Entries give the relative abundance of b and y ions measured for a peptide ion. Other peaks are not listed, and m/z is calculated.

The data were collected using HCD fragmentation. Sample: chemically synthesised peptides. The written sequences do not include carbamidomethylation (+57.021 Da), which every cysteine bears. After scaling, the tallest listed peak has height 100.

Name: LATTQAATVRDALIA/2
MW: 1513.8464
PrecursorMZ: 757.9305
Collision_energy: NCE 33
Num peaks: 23
185.128 65 b2
203.139 47 y2
286.176 30 b3
387.224 5 b4
515.282 7 b5
564.804 21 b11 2+
586.320 19 b6
600.323 16 b12 2+
615.346 4 y12 2+
656.865 4 b13 2+
657.357 11 b7
658.388 21 y6
713.407 7 b14 2+
757.457 18 y7
858.504 46 y8
929.541 86 y9
1000.579 100 y10
1013.574 5 b10
1128.637 63 y11
1199.638 33 b12
1229.685 23 y12
1312.722 47 b13
1330.733 14 y13

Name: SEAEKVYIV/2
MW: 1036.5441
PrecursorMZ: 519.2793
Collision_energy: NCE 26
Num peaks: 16
118.086 39 y1
217.082 61 b2
231.170 19 y2
288.119 7 b3
394.234 2 y3
404.198 6 b7 2+
417.162 6 b4
460.740 3 b8 2+
493.302 1 y4
545.257 5 b5
621.397 8 y5
644.325 20 b6
750.440 13 y6
807.388 100 b7
821.477 67 y7
920.472 56 b8

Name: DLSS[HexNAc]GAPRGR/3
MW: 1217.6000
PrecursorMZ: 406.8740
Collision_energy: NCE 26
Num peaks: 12
175.119 10 y1
229.118 60 b2
232.140 12 y2
243.151 5 y4 2+
278.669 3 y5 2+
307.180 15 y6 2+
316.150 15 b3
452.236 3 y7 2+
485.294 15 y4
495.752 100 y8 2+
556.331 3 y5
613.353 11 y6

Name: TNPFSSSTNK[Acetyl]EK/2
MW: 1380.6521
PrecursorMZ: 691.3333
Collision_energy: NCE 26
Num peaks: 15
147.113 1 y1
216.098 14 b2
276.155 1 y2
313.151 2 b3
446.261 1 y3
460.219 2 b4
560.304 2 y4
583.788 100 y10 2+
640.810 2 y11 2+
661.352 3 y5
748.384 6 y6
835.416 10 y7
922.448 25 y8
1069.516 8 y9
1166.569 25 y10

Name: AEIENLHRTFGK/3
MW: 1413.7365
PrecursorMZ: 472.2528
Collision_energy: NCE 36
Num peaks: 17
147.113 15 y1
201.087 65 b2
204.134 32 y2
304.679 3 y5 2+
351.203 14 y3
373.209 26 y6 2+
429.751 17 y7 2+
452.250 12 y4
486.772 30 y8 2+
551.294 45 y9 2+
607.836 32 y10 2+
608.352 71 y5
672.357 6 y11 2+
745.410 100 y6
858.494 30 y7
972.537 48 y8
1101.580 24 y9

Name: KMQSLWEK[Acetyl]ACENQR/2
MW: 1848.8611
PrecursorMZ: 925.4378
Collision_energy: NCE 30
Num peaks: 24
175.119 10 y1
260.143 8 b2
303.178 3 y2
388.201 13 b3
417.220 17 y3
475.233 7 b4
546.263 11 y4
588.317 20 b5
631.783 3 y9 2+
706.294 30 y5
774.397 12 b6
777.331 43 y6
795.870 4 y12 2+
903.439 13 b7
947.436 59 y7
1073.545 4 b8
1076.479 65 y8
1144.582 4 b9
1262.558 100 y9
1304.613 3 b10
1375.642 27 y10
1462.674 42 y11
1590.733 15 y12
1721.773 15 y13

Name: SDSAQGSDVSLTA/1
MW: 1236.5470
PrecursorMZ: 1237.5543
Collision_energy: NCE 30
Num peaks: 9
191.103 14 y2
203.066 20 b2
361.135 35 b4
489.194 39 b5
546.215 55 b6
633.247 28 b7
748.274 100 b8
847.343 90 b9
934.375 22 b10

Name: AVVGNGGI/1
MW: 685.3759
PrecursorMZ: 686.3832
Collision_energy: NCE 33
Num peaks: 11
132.102 19 y1
171.113 100 b2
189.123 14 y2
246.145 34 y3
270.181 27 b3
327.203 21 b4
360.188 21 y4
417.209 24 y5
441.246 10 b5
498.267 48 b6
516.278 49 y6